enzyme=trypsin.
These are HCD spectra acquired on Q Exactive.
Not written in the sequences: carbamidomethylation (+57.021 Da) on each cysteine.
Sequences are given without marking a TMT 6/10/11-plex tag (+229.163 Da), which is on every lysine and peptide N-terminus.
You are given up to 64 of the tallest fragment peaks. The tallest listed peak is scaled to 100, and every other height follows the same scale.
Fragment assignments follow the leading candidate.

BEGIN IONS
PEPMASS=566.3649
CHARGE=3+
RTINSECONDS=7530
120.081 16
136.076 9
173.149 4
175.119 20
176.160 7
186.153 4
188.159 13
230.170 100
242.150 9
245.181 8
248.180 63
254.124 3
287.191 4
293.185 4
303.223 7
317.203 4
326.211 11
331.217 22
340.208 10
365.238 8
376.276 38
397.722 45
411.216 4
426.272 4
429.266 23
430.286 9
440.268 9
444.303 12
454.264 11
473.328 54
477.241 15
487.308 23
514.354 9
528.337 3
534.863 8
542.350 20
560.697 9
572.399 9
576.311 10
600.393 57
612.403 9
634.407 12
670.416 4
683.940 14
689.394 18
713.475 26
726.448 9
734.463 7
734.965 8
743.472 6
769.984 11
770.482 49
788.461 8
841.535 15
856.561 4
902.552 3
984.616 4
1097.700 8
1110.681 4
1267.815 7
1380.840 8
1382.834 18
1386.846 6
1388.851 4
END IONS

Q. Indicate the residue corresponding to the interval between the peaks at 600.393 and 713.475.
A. The two peaks differ by 113.082; this matches leucine or isoleucine (L/I), residue mass 113.084.

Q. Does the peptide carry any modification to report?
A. No reportable modification.

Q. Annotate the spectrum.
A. 376.276 y1 +K; 473.328 y2 +P; 743.472 y4 +NR; 856.561 y5 +L; 984.616 y6 +Q; 1097.700 y7 +I; 1267.815 y9 +GL; 634.407 y9(2+); 683.940 y10(2+) +V; 331.217 b1 +T; 430.286 b2 +V; 487.308 b3 +G; 600.393 b4 +L; 713.475 b5 +I; 841.535 b6 +Q; 612.403 y3-NH3; 726.448 y4-NH3; 303.223 a1; 572.399 a4; 230.170 intact tag

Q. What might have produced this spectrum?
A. TVGLIQLNRPK
Reliability: 99%

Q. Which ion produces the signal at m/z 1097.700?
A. The peak at m/z 1097.700 is assigned to y7, which represents the last 7 residues (IQLNRPK), charge 1+.

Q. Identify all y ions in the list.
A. y1, y2, y4, y5, y6, y7, y9 and y10.

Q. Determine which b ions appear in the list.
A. b1, b2, b3, b4, b5 and b6.

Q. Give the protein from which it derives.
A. Enoyl-CoA hydratase, mitochondrial (ECHS1, P30084), residues 46 to 56.